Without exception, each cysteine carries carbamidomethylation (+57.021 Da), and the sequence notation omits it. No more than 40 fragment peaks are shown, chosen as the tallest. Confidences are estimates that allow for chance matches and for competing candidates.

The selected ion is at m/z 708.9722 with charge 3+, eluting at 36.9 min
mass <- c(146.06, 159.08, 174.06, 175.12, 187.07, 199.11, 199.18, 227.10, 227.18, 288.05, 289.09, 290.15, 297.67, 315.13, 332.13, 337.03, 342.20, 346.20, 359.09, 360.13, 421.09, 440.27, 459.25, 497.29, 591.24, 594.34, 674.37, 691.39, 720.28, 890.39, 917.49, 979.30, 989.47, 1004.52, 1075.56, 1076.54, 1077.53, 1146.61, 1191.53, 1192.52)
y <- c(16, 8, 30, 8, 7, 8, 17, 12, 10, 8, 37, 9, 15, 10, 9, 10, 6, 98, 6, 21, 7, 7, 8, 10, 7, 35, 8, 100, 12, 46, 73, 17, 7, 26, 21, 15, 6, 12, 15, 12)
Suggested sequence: (+43.01)-M(+15.99)DAQDCQAAASPEPPGPPAR [probable]
PTMs: carbamylation on the N-terminus and oxidation on M1; Molecular formula: C85H133N27O33S2; Calculated mass: 2123.9001 Da; Mass error: -2.5 ppm; From protein: Protein ABHD12B (ABHD12B, Q7Z5M8); Protein positions: 1-20; Taxon: Homo sapiens; Measured neutral mass: 2123.895 Da; Stretches of unproven order: M1-A9, P12-E13, P17-A19
Identified fragments: 159.08 is int AS, 175.12 is y1, 187.07 is int DA, 199.11 is int PE-CO, 227.10 is int PE, 297.67 is y6^2, 315.13 is int DAQ, 346.20 is y7^2, 440.27 is y4, 459.25 is y9^2, 497.29 is y5, 594.34 is y6, 674.37 is y7-NH3, 691.39 is y7, 917.49 is y9, 1004.52 is y10, 1075.56 is y11

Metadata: Source organism: Homo sapiens. Proteolytic enzyme: trypsin. Dissociation method: HCD.